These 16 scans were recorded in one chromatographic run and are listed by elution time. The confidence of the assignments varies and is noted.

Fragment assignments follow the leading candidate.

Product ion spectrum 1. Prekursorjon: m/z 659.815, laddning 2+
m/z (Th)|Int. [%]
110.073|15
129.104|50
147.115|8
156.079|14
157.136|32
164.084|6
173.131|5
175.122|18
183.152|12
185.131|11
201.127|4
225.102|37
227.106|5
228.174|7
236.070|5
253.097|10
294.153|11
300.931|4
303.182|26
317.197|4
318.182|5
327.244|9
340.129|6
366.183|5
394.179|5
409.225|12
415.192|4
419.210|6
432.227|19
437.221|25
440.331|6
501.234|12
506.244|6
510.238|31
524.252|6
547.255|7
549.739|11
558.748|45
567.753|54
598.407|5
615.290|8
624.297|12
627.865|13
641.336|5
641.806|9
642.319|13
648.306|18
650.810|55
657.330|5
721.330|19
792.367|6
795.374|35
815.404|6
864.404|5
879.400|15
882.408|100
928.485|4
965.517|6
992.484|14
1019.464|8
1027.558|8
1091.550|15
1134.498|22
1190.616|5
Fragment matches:
175.122	y1 +R
303.182	y2 +Q
432.227	y3 +E
547.255	y4 +D
648.306	y5 +T
795.374	y6 +F
882.408	y7 +S
1019.464	y8 +H
510.238	y8++
1134.498	y9 +N(+0.98)
567.753	y9++
624.297	y10++ +L
185.131	b2 +AL
437.221	b4 +N(+0.98)H
524.252	b5 +S
864.404	y7-H2O
501.234	y8-H2O++
558.748	y9-H2O++
615.290	y10-H2O++
419.210	b4-H2O
506.244	b5-H2O
157.136	a2
409.225	a4
650.810	precursor-H2O++
225.102	int HS
253.097	int N(+0.98)H
340.129	int N(+0.98)HS
366.183	int LN(+0.98)H
110.073	imm(H)
Suggested sequence: ALN(+0.98)HSFTDEQR (0.99)
Calculated mass: 1317.5949 Da
Bonds covered: 10 of 10
Neutral mass: 1317.615 Da

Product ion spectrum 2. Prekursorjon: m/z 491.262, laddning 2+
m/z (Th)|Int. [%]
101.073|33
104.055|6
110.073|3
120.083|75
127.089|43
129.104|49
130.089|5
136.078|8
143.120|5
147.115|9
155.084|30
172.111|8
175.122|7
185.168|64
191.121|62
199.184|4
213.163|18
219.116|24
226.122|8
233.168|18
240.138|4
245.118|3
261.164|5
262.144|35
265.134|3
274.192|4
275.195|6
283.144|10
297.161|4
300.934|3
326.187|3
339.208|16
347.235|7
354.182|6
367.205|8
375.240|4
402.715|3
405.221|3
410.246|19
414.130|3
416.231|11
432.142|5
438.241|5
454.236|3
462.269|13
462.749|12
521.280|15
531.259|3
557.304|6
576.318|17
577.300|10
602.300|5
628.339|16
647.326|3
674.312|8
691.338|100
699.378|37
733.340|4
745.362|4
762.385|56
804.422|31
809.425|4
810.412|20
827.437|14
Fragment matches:
262.144	y2 +KD
557.304	y5 +N(-17.03)VV
628.339	y6 +A
699.378	y7 +A
827.437	y8 +Q
462.749	y9++ +P
155.084	b2 +GP
283.144	b3 +Q
354.182	b4 +A
245.118	y2-NH3
809.425	y8-H2O
810.412	y8-NH3
405.221	y8-H2O++
454.236	y9-NH3++
265.134	b3-H2O
416.231	b9-NH3++
127.089	a2
326.187	a4
297.161	int PQA
367.205	int AN(-17.03)VV
101.073	imm(Q)
Suggested sequence: GPQAAN(-17.03)VVKD (0.70)
Neutral mass: 980.509 Da

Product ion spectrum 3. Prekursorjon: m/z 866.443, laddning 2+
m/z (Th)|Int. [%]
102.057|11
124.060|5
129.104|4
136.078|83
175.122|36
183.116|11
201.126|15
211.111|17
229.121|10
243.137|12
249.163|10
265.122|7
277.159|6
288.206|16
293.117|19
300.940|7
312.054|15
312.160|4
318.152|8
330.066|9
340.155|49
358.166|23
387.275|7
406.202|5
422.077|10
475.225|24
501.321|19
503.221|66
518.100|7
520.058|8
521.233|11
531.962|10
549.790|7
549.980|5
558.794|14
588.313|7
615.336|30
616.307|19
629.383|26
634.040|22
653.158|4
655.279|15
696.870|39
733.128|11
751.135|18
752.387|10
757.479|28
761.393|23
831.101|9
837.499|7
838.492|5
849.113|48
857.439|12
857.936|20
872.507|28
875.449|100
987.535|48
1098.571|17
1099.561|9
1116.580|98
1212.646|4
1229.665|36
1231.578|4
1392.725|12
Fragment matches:
175.122	y1 +R
288.206	y2 +I
387.275	y3 +V
501.321	y4 +N
629.383	y5 +Q
757.479	y6 +K
872.507	y7 +D
987.535	y8 +D
1116.580	y9 +E
558.794	y9++
1229.665	y10 +I
615.336	y10++
1392.725	y11 +Y
696.870	y11++
761.393	y12++ +E
211.111	b2 +(-18.01)-EV
340.155	b3 +E
503.221	b4 +Y
616.307	b5 +I
1098.571	y9-H2O
1099.561	y9-NH3
549.790	y9-H2O++
1212.646	y10-NH3
752.387	y12-H2O++
183.116	a2
312.160	a3
475.225	a4
588.313	a5
857.439	precursor-H2O++
857.936	precursor-NH3++
201.126	int VE-CO
229.121	int VE
243.137	int IE
249.163	int YI-CO
265.122	int EY-CO
277.159	int YI
293.117	int EY
358.166	int IED
406.202	int EYI
521.233	int YIED
102.057	imm(E)
136.078	imm(Y)
Suggested sequence: (-18.01)-EVEYIEDDKQNVIR (0.75)
Neutral mass: 1730.871 Da

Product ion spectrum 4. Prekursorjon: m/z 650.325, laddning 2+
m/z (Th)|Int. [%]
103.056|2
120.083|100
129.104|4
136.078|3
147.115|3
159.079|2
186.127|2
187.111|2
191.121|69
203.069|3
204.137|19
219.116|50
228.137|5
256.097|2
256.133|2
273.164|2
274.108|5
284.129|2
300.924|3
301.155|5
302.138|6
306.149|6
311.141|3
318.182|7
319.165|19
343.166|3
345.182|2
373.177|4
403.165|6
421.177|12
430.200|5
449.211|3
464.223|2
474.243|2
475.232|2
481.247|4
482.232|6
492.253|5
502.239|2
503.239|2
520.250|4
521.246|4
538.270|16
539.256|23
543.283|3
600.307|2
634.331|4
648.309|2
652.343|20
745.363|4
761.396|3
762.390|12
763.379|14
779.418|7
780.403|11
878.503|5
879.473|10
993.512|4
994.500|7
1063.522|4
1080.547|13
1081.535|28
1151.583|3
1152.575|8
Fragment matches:
147.115	y1 +K
204.137	y2 +G
319.165	y3 +N(+0.98)
482.232	y4 +Y
539.256	y5 +G
652.343	y6 +L
780.403	y7 +Q
879.473	y8 +V
994.500	y9 +D
1081.535	y10 +S
1152.575	y11 +A
219.116	b2 +FA
306.149	b3 +S
421.177	b4 +D
520.250	b5 +V
648.309	b6 +Q
761.396	b7 +L
129.104	y1-H2O
186.127	y2-H2O
187.111	y2-NH3
301.155	y3-H2O
302.138	y3-NH3
464.223	y4-H2O
763.379	y7-NH3
1063.522	y10-H2O
403.165	b4-H2O
502.239	b5-H2O
191.121	a2
492.253	a5
159.079	int AS
203.069	int SD
228.137	int VQ
256.097	int ASD-H2O
274.108	int ASD
343.166	int DVQ
373.177	int ASDV
430.200	int SDVQ
449.211	int LGYN(+0.98)
120.083	imm(F)
136.078	imm(Y)
Suggested sequence: FASDVQLGYN(+0.98)GK (0.95)
Calculated mass: 1298.6143 Da
Bonds covered: 11 of 11
Neutral mass: 1298.635 Da

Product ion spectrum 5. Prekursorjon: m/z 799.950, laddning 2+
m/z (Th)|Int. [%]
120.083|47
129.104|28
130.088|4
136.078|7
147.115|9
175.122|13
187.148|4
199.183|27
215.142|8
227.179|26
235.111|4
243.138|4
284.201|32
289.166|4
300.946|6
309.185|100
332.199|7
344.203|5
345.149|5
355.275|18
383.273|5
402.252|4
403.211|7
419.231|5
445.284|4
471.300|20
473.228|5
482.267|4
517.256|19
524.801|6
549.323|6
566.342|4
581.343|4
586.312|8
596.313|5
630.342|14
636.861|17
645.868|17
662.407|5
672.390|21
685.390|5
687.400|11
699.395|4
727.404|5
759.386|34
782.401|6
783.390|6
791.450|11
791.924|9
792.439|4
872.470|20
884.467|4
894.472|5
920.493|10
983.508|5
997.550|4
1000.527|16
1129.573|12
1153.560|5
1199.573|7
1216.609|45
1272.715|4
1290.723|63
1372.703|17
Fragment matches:
175.122	y1 +R
289.166	y2 +N
403.211	y3 +N
517.256	y4 +N
630.342	y5 +I
759.386	y6 +E
872.470	y7 +I
1000.527	y8 +Q
1129.573	y9 +E
1216.609	y10 +S
1372.703	y12 +GV
227.179	b2 +LL
284.201	b3 +G
383.273	b4 +V
727.404	b7 +SEQ
983.508	y8-NH3
1199.573	y10-NH3
581.343	b6-H2O
199.183	a2
355.275	a4
Suggested sequence: LLGVSEQIEINNNR (0.90)
Calculated mass: 1597.8424 Da
Bonds covered: 12 of 13
Neutral mass: 1597.885 Da

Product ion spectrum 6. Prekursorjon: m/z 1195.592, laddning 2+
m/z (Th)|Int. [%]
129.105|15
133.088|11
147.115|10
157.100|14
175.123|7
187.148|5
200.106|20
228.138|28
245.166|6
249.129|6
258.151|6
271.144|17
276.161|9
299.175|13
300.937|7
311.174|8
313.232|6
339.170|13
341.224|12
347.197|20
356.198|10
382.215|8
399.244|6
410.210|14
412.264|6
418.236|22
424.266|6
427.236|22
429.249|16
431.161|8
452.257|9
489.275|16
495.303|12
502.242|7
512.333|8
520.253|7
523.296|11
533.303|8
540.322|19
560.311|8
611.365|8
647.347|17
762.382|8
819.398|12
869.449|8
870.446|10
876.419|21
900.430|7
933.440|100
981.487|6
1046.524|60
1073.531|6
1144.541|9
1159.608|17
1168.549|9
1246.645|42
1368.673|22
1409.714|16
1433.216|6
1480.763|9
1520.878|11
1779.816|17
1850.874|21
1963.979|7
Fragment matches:
147.115	y1 +K
276.161	y2 +E
347.197	y3 +A
418.236	y4 +A
489.275	y5 +A
560.311	y6 +A
647.347	y7 +S
819.398	y9 +GD
876.419	y10 +G
933.440	y11 +G
1046.524	y12 +I
1159.608	y13 +I
1246.645	y14 +S
1409.714	y15 +Y
1480.763	y16 +A
1779.816	y19 +D(-18.01)SD
1850.874	y20 +A
157.100	b2 +GV
228.138	b3 +A
356.198	b4 +Q
427.236	b5 +A
540.322	b6 +L
611.365	b7 +A
981.487	b11
1144.541	b12 +Y
258.151	y2-H2O
339.170	b4-NH3
410.210	b5-NH3
523.296	b6-NH3
129.105	a2
399.244	a5
200.106	int AQ
271.144	int AQA
299.175	int VAQ
341.224	int IIGG
Suggested sequence: GVAQALAD(-18.01)SDAYSIIGGGDSAAAAEK (0.35); or GVAQALADSD(-18.01)AYSIIGGGDSAAAAEK (0.30); or GVAQALADS(-18.01)DAYSIIGGGDSAAAAEK (0.20)
The peaks do not settle the modification site.
Neutral mass: 2389.169 Da

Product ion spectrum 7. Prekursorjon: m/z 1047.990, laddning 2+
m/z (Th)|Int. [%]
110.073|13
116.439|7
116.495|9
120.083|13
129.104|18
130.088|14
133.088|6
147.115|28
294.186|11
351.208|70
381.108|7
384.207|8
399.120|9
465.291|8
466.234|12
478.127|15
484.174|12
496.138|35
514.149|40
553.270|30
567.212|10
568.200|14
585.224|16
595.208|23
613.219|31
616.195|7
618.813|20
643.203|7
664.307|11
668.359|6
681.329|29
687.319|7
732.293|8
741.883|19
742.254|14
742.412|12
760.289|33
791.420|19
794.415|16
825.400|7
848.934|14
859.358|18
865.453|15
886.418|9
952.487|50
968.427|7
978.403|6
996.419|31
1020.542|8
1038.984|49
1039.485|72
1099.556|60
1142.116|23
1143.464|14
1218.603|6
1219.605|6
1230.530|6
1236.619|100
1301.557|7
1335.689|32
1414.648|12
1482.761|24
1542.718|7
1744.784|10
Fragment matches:
147.115	y1 +K
294.186	y2 +F
351.208	y3 +G
466.234	y4 +D
553.270	y5 +S
681.329	y6 +Q
794.415	y7 +I
865.453	y8 +A
952.487	y9 +S
1099.556	y10 +F
1236.619	y11 +H
618.813	y11++
1335.689	y12 +V
1482.761	y13 +F
741.883	y13++
791.420	y14++ +V
848.934	y15++ +D
399.120	b4
514.149	b5 +D
613.219	b6 +V
760.289	b7 +F
859.358	b8 +V
996.419	b9 +H
1230.530	b11 +FS
1301.557	b12 +A
1414.648	b13 +I
1542.718	b14 +Q
1744.784	b16 +SD
129.104	y1-H2O
130.088	y1-NH3
664.307	y6-NH3
1218.603	y11-H2O
381.108	b4-H2O
496.138	b5-H2O
595.208	b6-H2O
978.403	b9-H2O
585.224	a6
732.293	a7
968.427	a9
1038.984	precursor-H2O++
1039.485	precursor-NH3++
384.207	int FVH
110.073	imm(H)
120.083	imm(F)
1219.605	y11-H2O 13C
Suggested sequence: (-18.01)-EDGDDVFVHFSAIQSDGFK (0.65)
Neutral mass: 2093.965 Da

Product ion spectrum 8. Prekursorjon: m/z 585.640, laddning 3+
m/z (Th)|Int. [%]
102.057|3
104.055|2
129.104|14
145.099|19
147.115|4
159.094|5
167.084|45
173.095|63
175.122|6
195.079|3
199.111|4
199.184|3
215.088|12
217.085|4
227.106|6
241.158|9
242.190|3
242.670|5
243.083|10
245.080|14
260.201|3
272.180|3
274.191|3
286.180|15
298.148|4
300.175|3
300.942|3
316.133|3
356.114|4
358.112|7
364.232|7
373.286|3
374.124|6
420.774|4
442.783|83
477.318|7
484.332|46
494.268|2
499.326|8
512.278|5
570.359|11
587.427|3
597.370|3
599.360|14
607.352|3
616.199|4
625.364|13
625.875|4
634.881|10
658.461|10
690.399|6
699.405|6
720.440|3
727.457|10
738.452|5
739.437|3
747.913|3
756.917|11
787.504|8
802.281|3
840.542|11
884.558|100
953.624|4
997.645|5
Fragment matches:
175.122	y1 +R
274.191	y2 +V
484.332	y4 +PI
242.670	y4++
599.360	y5 +D
727.457	y6 +K
364.232	y6++
840.542	y7 +L
420.774	y7++
953.624	y8 +L
477.318	y8++
570.359	y9++ +W
634.881	y10++ +E
699.405	y11++ +E
756.917	y12++ +D
243.083	b2 +(-18.01)-EM
358.112	b3 +D
616.199	b5 +EE
802.281	b6 +W
625.875	y10-H2O++
690.399	y11-H2O++
747.913	y12-H2O++
215.088	a2
356.114	int DEE-H2O
374.124	int DEE
102.057	imm(E)
104.055	imm(M)
159.094	imm(W)
Suggested sequence: (-18.01)-EMDEEWLLKDPIVR (0.70)
Neutral mass: 1753.898 Da

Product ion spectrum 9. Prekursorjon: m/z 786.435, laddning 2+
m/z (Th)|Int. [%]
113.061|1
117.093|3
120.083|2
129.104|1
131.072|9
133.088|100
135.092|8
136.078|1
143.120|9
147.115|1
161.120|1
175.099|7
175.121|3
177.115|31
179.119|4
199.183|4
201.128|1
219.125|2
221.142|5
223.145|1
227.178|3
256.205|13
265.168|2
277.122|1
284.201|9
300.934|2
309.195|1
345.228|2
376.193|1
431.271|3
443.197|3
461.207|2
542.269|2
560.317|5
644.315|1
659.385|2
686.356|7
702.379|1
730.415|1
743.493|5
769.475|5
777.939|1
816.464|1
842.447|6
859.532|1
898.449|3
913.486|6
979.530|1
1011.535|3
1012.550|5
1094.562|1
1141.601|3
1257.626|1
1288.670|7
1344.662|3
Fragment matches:
175.121	y1 +R
345.228	y3 +VA
686.356	y6 +PED
842.447	y8 +GV
913.486	y9 +A
1012.550	y10 +V
1141.601	y11 +E
1288.670	y12 +F
284.201	b2 +(+57.02)-IL
431.271	b3 +F
560.317	b4 +E
659.385	b5 +V
143.120	a1
256.205	a2
376.193	int FEV
120.083	imm(F)
Suggested sequence: (+57.02)-ILFEVAGVPEDVAR (0.70)
Neutral mass: 1570.855 Da

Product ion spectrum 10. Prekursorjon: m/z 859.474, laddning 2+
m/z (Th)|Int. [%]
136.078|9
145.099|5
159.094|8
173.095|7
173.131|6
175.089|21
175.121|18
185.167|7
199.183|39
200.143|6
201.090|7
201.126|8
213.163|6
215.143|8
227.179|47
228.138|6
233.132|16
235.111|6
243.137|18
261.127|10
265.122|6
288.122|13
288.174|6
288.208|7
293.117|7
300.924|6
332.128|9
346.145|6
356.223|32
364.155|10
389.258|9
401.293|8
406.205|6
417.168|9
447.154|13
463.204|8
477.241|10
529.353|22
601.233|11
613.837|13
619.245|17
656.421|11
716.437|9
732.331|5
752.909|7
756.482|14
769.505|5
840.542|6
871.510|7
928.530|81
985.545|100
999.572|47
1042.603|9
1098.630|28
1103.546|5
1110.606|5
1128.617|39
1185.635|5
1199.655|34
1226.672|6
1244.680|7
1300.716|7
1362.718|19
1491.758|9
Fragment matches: no assignments
Suggested sequence: none found
Neutral mass: 1716.933 Da

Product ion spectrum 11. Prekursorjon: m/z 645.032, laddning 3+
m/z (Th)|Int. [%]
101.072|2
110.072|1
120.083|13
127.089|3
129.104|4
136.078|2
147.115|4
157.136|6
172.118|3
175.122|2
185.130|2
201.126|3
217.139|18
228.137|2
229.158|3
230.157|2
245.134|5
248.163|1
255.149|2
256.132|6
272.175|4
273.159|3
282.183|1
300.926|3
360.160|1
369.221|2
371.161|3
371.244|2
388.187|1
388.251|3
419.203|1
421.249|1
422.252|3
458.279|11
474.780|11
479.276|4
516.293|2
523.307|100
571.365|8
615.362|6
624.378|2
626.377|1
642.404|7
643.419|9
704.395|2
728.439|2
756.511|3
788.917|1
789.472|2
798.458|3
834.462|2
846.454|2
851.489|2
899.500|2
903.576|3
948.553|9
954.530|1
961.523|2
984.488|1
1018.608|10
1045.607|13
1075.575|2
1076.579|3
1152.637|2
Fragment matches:
175.122	y1 +R
272.175	y2 +P
371.244	y3 +V
458.279	y4 +S
571.365	y5 +I
642.404	y6 +A
789.472	y7 +F
961.523	y9 +N(+0.98)G
1075.575	y10 +N
256.132	b3 +SPA
369.221	b4 +I
516.293	b5 +F
615.362	b6 +V
728.439	b7 +I
255.149	y2-NH3
228.137	a3
282.183	int PAI
101.072	imm(Q)
120.083	imm(F)
1076.579	y10 13C
Suggested sequence: SPAIFVIQNN(+0.98)GFAISVPR picked at isotope +2 (0.90)
Calculated mass: 1930.0312 Da
Bonds covered: 14 of 17
Neutral mass: 1932.074 Da (M+2 peak)

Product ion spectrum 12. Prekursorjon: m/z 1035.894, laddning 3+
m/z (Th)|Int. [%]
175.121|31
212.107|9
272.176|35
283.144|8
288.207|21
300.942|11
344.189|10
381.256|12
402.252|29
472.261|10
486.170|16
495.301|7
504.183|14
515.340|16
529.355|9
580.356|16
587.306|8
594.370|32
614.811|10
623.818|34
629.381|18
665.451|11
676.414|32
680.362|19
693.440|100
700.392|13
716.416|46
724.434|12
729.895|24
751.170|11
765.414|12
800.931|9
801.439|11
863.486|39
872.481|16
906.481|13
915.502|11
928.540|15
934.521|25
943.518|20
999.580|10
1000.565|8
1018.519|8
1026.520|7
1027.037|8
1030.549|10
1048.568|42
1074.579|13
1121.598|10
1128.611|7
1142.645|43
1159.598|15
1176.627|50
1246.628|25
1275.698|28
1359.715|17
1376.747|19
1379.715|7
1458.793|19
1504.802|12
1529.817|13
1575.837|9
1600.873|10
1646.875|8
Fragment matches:
175.121	y1 +R
288.207	y2 +L
402.252	y3 +N
515.340	y4 +L
629.381	y5 +N
716.416	y6 +S
863.486	y7 +F
934.521	y8 +A
1048.568	y9 +N
1176.627	y10 +Q
1275.698	y11 +V
1376.747	y12 +T
1504.802	y13 +Q
1575.837	y14 +A
1646.875	y15 +A
587.306	b5
700.392	b6 +L
801.439	b7 +T
872.481	b8 +A
943.518	b9 +A
472.261	b9++
1030.549	b10 +S
1246.628	b12 +TD
623.818	b12++
1359.715	b13 +I
680.362	b13++
1458.793	b14 +V
729.895	b14++
1529.817	b15 +A
765.414	b15++
1600.873	b16 +A
800.931	b16++
1121.598	b22++
1159.598	y10-NH3
614.811	b12-H2O++
906.481	b18-H2O++
Suggested sequence: RMPTTLTAASTDIVAAQTVQNAFSNLNLR picked at isotope +1 (0.99)
Calculated mass: 3103.6084 Da
Bonds covered: 23 of 28
Neutral mass: 3104.660 Da (M+1 peak)

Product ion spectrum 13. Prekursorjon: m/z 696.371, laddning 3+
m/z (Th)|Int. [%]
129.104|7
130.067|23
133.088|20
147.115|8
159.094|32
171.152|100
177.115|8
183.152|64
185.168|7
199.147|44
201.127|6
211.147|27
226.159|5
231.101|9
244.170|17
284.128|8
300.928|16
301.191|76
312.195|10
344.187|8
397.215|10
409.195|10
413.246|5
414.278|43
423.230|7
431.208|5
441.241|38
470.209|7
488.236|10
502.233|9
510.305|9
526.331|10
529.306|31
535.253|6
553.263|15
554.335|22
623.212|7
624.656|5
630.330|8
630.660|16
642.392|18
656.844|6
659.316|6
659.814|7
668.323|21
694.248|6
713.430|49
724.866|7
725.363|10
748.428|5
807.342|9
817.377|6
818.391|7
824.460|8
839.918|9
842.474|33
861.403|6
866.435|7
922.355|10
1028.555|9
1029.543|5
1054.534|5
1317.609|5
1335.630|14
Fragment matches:
147.115	y1 +K
244.170	y2 +P
301.191	y3 +G
414.278	y4 +I
529.306	y5 +D
642.392	y6 +L
713.430	y7 +A
866.435	y8 +E(+23.96)
1335.630	y12
668.323	y12++
724.866	y13++ +I
839.918	y15++ +TE
199.147	b2 +VV
129.104	y1-H2O
226.159	y2-H2O
659.316	y12-H2O++
659.814	y12-NH3++
171.152	a2
183.152	int PI-CO
211.147	int PI
231.101	int TE
284.128	int PAD
312.195	int PIT
344.187	int ITE
397.215	int IPAD
413.246	int ALDI
441.241	int PITE
470.209	int PADW
623.212	int PADWE(+23.96)
694.248	int PADWE(+23.96)A
159.094	imm(W)
725.363	y13++ 13C
Suggested sequence: VVPITEIPADWEALDIGPK and an aluminium ion in place of three protons (+23.958 Da), position not fixed by the fragments (0.90)
Neutral mass: 2086.091 Da

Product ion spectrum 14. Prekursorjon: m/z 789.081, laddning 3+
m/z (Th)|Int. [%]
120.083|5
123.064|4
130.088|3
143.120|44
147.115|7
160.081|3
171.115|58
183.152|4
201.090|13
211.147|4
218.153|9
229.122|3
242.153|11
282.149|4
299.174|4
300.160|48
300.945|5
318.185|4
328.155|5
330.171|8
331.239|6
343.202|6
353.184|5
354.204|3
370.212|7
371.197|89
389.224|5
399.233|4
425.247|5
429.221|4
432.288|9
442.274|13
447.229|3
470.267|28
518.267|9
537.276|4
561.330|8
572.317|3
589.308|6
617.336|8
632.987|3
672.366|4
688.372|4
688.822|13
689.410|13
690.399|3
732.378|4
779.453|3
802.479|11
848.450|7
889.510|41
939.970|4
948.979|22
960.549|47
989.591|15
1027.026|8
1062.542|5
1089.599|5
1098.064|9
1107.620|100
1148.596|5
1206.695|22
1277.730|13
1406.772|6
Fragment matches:
779.453	y7
989.591	y9 +PL
948.979	y18++
1027.026	y20++ +GV
1062.542	y21++ +A
1098.064	y22++ +A
732.378	y22+++
171.115	b2 +AV
242.153	b3 +A
370.212	b5 +AG
690.399	y6-H2O
939.970	y18-H2O++
143.120	a2
299.174	int VAAG
Suggested sequence: AVAAGVPGVVVDGMDPLAVYAVTR, carrying a calcium ion in place of two protons (+37.947 Da) at an undetermined site (0.40)
Neutral mass: 2364.221 Da

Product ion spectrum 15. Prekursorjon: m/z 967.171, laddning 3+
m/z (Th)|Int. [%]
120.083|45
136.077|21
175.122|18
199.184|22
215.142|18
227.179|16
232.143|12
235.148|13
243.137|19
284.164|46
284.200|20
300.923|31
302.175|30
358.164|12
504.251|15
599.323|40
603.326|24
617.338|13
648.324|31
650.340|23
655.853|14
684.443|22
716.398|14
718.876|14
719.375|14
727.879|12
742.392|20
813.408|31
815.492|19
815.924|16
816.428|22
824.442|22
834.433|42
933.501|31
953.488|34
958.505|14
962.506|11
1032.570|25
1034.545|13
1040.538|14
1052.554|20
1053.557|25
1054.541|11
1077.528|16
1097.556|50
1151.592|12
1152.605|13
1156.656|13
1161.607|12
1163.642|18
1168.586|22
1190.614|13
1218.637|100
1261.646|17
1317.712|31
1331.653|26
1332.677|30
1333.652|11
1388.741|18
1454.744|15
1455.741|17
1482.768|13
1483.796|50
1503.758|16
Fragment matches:
175.122	y1 +R
650.340	y5
813.408	y6 +Y
1040.538	y8 +NL
1097.556	y9 +G
1168.586	y10 +A
1331.653	y11 +Y
824.442	b7
953.488	b8 +E
1163.642	b10 +PL
655.853	b11++ +F
1454.744	b13 +SG
727.879	b13++
742.392	y13-H2O++
1261.646	y22-NH3++
718.876	b13-H2O++
1034.545	b19-H2O++
120.083	imm(F)
136.077	imm(Y)
719.375	b13-H2O++ 13C
1455.741	b13 13C
Suggested sequence: EMVTHLIEPLFSGIYAGNLYQM(+15.99)SLR picked at isotope +1 (0.90)
Calculated mass: 2897.4456 Da
Bonds covered: 12 of 24
Neutral mass: 2898.491 Da (M+1 peak)

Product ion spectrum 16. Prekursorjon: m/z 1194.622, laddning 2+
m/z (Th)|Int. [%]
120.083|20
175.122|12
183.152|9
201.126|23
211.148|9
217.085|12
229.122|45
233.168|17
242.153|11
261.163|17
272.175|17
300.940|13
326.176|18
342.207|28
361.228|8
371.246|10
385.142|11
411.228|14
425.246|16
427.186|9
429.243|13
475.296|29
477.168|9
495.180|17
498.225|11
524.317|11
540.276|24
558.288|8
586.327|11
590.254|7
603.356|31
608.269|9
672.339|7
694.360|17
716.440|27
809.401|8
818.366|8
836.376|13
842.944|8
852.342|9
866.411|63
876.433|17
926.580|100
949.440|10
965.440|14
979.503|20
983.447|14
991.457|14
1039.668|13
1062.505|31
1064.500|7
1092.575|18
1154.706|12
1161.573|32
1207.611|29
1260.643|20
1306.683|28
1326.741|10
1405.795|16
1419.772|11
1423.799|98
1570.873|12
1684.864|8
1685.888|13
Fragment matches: no assignments
Suggested sequence: unassigned
Neutral mass: 2387.229 Da

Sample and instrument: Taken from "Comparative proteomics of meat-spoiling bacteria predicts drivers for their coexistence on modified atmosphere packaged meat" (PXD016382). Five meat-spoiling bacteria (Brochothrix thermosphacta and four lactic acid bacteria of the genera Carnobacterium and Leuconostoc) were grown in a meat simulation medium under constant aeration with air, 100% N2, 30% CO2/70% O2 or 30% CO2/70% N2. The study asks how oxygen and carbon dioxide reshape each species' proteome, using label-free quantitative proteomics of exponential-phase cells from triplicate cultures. Digestion of the proteins employed trypsin. Instrument = Q Exactive HF-X; fragmentation = HCD.